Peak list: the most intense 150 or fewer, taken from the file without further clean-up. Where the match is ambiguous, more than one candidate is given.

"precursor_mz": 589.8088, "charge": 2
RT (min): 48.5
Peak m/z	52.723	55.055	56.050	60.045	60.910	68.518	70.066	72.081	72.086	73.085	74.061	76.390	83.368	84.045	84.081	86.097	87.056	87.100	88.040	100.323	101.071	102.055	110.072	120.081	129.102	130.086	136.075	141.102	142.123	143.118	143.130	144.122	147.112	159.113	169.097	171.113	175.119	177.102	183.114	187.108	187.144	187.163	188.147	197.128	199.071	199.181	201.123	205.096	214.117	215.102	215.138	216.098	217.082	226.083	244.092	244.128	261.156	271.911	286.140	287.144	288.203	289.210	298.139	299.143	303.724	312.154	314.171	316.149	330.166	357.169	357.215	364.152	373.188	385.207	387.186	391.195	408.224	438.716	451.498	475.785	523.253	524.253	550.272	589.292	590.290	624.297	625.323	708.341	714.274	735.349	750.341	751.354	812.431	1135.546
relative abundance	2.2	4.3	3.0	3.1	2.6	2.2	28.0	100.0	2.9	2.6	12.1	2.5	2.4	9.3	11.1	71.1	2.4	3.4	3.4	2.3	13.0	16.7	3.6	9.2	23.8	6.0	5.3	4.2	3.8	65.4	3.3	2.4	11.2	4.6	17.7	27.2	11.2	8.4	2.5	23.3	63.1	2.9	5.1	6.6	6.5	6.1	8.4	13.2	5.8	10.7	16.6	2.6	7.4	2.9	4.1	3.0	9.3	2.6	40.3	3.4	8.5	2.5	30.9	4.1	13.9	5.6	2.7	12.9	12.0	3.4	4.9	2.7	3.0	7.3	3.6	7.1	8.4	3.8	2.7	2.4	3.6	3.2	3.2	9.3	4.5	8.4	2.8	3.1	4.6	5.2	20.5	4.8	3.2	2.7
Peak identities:
147.112	y1 +K
261.156	y2 +N
408.224	y3 +F
523.253	y4 +D
624.297	y5 +T
171.113	b2 +AV
286.140	b3 +D
385.207	b4 +V
129.102	y1-H2O
130.086	y1-NH3
244.128	y2-NH3
391.195	y3-NH3
143.118	a2
357.215	a4
298.139	internal-VTD-H2O
314.171	internal-VDV
316.149	internal-VTD
364.152	internal-TDF
387.186	internal-AVTD
72.081	imm(V)
74.061	imm(T)
84.081	imm(K-NH3)
87.056	imm(N)
88.040	imm(D)
120.081	imm(F)
73.085	imm(V) isotope
144.122	a2 isotope
287.144	b3 isotope
299.143	internal-VTD-H2O isotope
Interpretation: AVDVAVTDFNK (99%)
Explained intensity: 44% | Bond coverage: 8 of 10 | Protein's organism: Fructobacillus tropaeoli

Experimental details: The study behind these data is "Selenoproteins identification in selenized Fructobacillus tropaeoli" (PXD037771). Sample origin: Fructobacillus tropaeoli. Recorded for this sample: strain: CRL 2034; material: cell-free extract; medium: MRSf; time: 24 h growth; extract: size-exclusion chromatography selenium peak fraction, trypsin digest. The protease used was trypsin. Instrument: Q Exactive HF; fragmentation: HCD.